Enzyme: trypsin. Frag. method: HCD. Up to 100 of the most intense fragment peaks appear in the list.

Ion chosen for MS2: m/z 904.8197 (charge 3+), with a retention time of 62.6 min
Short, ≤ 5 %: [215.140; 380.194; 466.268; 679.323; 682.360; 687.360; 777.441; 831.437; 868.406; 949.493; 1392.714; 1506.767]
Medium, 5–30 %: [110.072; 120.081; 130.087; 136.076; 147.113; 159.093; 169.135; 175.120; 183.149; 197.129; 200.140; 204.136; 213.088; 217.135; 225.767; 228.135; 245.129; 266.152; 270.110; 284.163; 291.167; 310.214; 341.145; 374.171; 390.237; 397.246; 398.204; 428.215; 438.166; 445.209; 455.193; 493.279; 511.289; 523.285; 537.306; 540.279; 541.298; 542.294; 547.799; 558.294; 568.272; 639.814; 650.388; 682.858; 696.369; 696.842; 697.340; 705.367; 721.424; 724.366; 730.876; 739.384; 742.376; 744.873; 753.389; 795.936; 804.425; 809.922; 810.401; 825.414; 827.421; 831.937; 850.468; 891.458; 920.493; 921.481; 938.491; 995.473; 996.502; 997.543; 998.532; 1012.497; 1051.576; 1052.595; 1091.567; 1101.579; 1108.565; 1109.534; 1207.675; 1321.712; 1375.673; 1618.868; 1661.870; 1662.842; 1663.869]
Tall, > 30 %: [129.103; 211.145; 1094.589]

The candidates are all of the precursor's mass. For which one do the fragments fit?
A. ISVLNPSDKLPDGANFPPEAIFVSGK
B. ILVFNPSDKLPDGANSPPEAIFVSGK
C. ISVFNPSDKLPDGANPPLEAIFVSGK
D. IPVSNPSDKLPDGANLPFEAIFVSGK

D

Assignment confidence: probable, 90%
Interpreted peaks:
ion	m/z
Imm-F	120.08
y1-18	129.10
y1-17	130.09
y1	147.11
internal PV-28	169.14
a2	183.15
internal PV	197.13
internal NL-28	200.14
y2	204.14
b2	211.15
internal PD	213.09
internal PF-28	217.14
internal NL	228.14
internal PF	245.13
internal PVS-18	266.15
internal PDG	270.11
internal PVS	284.16
y3	291.17
b3	310.21
internal PDGA	341.15
internal PFE	374.17
y4	390.24
b4	397.25
internal PVSN	398.20
internal PSDK	428.22
internal PFEA	445.21
internal PDGAN	455.19
b5-18	493.28
b5	511.29
y5	537.31
internal PSDKL	541.30
y10(2+)	547.80
internal PFEAI	558.29
internal PDGANL	568.27
y6	650.39
b14-18(2+)	687.36
b14(2+)	696.37
internal PFEAIF	705.37
y7	721.42
b15-17(2+)	744.87
b15(2+)	753.39
b16(2+)	809.92
b8	810.40
y16(2+)	831.44
y16(2+) isotope	831.94
y8	850.47
b9-18	920.49
b9-17	921.48
b9	938.49
b19(2+)	996.50
y9	997.54
b10	1051.58
y10	1094.59
y21(2+)	1101.58
y11	1207.68
y12	1321.71
b16	1618.87
y16	1661.87